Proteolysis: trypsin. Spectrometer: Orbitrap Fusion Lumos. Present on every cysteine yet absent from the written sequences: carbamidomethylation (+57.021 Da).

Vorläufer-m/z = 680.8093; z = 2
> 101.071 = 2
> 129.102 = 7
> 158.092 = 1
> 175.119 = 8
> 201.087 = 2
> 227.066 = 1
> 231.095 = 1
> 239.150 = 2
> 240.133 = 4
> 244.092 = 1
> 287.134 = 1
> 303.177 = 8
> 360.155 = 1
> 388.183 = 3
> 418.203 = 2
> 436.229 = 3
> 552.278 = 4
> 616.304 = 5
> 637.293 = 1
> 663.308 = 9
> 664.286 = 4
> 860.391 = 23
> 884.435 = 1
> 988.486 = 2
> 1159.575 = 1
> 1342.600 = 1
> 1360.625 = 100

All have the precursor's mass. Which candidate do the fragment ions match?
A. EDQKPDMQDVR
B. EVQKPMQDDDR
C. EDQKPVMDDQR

Result: C, EDQKPVMDDQR. Matching the b and y ions to the spectrum gives 3 for A, 1 for B and 5 for C.

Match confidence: very strong, 99%
Assignments: Imm-Q at 101.071, y1-17 at 158.092, y1 at 175.119, b2-18 at 227.066, y2 at 303.177, y3 at 418.203, y7 at 860.391, y8 at 988.486